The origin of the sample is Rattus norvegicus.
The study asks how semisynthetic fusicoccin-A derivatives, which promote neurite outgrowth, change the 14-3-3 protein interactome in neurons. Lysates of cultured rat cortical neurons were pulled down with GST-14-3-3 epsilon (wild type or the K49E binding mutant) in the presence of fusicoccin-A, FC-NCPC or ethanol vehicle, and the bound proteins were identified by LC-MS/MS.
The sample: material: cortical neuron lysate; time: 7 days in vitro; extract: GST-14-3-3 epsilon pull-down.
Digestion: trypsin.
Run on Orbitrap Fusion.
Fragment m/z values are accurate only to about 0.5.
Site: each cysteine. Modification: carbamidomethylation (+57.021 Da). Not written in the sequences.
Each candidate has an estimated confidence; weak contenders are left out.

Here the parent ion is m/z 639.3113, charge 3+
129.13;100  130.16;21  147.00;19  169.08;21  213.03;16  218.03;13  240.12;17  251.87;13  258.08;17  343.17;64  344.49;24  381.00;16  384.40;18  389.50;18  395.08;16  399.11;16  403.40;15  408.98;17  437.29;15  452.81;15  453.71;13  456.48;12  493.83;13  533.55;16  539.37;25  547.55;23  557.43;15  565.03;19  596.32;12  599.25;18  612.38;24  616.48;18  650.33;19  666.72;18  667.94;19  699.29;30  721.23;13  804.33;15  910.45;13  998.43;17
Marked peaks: 129.13 b2^2 or y1-H2O, 147.00 y1, 240.12 b2-NH3, 343.17 y3, 612.38 y6, 699.29 y7, 998.43 y10
Best candidate: KQDGKETMANNSGPDPVK - 0.90
Mods: none
Calculated mass: 1914.9105 Da
Error: +0.8 ppm
Intensity explained: 33%
Cleavages seen: 5 of 17
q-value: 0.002
Order not fixed by the main ion series: K1-M8, A9-N11, G13-D15, P16-V17